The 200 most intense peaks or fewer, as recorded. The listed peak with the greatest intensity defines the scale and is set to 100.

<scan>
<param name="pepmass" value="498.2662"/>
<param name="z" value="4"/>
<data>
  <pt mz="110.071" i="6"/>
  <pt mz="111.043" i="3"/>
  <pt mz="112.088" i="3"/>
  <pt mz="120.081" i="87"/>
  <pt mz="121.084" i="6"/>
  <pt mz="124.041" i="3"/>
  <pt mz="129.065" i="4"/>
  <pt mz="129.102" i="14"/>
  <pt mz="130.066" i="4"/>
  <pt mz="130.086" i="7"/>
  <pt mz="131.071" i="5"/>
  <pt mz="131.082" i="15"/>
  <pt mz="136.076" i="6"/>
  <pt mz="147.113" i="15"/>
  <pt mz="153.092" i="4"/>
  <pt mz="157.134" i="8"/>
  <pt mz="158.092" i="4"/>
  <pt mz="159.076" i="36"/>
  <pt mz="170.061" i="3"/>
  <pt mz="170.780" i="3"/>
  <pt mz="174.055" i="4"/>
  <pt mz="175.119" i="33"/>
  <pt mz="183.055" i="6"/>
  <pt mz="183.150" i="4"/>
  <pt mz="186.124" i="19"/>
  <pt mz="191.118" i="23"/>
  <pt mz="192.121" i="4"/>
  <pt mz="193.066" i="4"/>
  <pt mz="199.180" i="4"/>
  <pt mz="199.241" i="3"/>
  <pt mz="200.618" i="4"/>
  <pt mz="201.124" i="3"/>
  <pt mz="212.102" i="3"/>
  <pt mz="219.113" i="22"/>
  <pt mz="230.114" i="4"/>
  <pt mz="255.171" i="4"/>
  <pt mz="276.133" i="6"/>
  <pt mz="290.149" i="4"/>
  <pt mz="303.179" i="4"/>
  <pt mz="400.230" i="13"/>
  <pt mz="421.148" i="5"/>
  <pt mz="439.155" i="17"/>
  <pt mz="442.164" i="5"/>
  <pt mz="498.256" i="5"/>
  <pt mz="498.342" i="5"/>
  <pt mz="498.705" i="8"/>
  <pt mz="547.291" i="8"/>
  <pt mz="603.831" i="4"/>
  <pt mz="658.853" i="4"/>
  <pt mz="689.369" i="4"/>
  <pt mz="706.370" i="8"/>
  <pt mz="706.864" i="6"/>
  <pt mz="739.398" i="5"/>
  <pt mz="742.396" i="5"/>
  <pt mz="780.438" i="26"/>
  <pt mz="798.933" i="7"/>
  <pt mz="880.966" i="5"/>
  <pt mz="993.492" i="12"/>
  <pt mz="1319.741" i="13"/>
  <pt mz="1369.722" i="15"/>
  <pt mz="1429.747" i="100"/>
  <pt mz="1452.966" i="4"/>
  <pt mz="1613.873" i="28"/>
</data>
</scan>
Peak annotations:
y1+ +R 175.119
y2+ +Q 303.179
y3+ +P 400.230
y3++ 200.618
y12+ 1429.747
y14+ +AL 1613.873
y15++ +F 880.966
b2+ +TG 159.076
b3+ +A 230.114
y1-NH3+ 158.092
y12-H2O++ 706.370
b3-H2O+ 212.102
a2+ 131.082
int(GA) 129.065
int(AF-CO) 191.118
int(AF) 219.113
int(GAF) 276.133
int(AFA) 290.149
immonium R-NH3 112.088
immonium F 120.081
immonium F isotope 121.084
int(AF-CO) isotope 192.121
Putative peptide: TGAFALPILQALLENPQR with a calcium ion in place of two protons (+37.947 Da) (unlocalised)
ID confidence: 40%
Alternatives: other 60%

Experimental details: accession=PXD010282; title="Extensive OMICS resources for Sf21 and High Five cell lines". Organisms in this study: Spodoptera frugiperda and Trichoplusia ni. Recorded for this sample: strain: Sf21; material: cells; extract: tryptic peptides, high pH reversed-phase prefractionated; method: MaxQuant Andromeda peak list, HCD FTMS. Enzyme: trypsin. The peak lists were processed by MaxQuant, which moves fragments of known charge to their 1+ m/z.